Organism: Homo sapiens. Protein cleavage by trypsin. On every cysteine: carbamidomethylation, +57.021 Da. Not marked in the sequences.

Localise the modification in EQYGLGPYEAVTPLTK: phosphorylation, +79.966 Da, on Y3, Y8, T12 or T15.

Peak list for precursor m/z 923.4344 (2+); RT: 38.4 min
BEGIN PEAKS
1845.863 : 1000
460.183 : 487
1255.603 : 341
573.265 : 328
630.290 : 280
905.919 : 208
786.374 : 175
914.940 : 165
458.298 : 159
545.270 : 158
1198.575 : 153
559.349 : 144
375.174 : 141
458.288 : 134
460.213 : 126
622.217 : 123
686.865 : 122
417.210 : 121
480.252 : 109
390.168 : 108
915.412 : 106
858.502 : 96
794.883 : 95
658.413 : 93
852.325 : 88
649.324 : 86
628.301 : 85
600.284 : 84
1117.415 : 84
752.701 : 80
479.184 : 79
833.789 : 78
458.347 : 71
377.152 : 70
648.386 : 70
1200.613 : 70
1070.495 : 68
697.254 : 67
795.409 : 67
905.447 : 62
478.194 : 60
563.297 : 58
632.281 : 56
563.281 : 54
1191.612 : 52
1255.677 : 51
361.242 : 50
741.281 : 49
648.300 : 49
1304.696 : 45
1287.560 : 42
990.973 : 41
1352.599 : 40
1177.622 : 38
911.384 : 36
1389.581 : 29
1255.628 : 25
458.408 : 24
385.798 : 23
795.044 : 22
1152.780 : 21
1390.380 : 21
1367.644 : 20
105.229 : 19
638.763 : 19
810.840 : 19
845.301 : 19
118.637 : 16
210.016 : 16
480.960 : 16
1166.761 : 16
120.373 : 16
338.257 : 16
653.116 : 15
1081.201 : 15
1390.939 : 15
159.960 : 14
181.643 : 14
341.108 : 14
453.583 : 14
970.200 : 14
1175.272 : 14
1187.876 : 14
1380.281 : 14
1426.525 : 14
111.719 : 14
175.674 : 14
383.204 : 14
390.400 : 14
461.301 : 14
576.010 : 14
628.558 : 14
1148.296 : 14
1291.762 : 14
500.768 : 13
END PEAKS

Fits Y8, not T12: y5 at 559.349, y6 at 658.413 and y8 at 858.502. Take y11^2 at 628.301, y10 at 1198.575 and y11 at 1255.603: this evidence fits Y8 and not Y3. Checked against y4 at 458.298, y5 at 559.349 and y8 at 858.502: Y8 fits, no fit for T15. The residue carrying it is Y8: EQYGLGPY(ph)EAVTPLTK.

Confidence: almost certain, 99%
Marked peaks: 361.242 = y3, 458.298 = y4, 460.183 = b4-H2O, 478.194 = b4, 559.349 = y5, 573.265 = b5-H2O, 628.301 = y11^2, 630.290 = b6-H2O, 648.300 = b6, 658.413 = y6, 741.281 = PY(ph)EAVT internal, 786.374 = y14-NH3^2, 794.883 = y14^2, 858.502 = y8, 914.940 = precursor-NH3^2, 1117.415 = b9, 1198.575 = y10, 1255.603 = y11, 1845.863 = precursor